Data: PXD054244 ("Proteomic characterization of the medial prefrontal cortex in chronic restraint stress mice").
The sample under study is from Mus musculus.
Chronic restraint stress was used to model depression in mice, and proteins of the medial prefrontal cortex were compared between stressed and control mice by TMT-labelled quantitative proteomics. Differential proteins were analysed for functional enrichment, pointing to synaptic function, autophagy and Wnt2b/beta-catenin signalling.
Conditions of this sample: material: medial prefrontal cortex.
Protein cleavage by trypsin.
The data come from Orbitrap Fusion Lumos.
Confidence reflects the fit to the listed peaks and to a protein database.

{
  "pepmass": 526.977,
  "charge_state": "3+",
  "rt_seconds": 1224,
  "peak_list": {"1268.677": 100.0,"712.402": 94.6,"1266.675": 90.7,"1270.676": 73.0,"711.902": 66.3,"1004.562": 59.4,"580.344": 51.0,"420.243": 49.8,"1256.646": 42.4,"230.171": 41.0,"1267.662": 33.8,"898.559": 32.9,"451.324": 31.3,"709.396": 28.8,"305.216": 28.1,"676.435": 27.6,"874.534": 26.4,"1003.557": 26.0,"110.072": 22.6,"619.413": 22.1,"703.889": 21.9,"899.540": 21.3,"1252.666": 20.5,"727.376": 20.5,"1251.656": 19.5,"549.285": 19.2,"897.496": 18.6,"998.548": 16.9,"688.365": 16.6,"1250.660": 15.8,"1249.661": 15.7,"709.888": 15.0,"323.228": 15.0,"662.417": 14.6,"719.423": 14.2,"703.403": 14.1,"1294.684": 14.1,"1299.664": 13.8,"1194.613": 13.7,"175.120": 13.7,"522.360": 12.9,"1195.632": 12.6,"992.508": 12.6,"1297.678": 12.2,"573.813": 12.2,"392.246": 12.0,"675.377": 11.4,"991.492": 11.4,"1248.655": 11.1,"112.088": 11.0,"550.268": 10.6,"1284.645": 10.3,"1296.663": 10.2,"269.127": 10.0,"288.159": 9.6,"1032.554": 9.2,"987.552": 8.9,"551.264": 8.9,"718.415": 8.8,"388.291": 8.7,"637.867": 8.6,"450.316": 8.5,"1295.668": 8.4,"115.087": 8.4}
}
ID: [TMTpro]-DERPTGPAK[TMTpro] [99%]
Calculated mass: 1577.9023 Da
Explained intensity: 20%
Protein: DDB1- and CUL4-associated factor 5 (Dcaf5, Q80T85)
Location: 596-604
Taxon: Mus musculus
Residues whose order the peaks leave open: P4-T5
Explained peaks: 112.088 imm(R-17), 305.216 tag ion, 392.246 a1, 420.243 b1, 451.324 y1, 522.360 y2, 549.285 b2, 580.344 y8(2+), 619.413 y3, 676.435 y4, 688.365 b3-17, 874.534 y6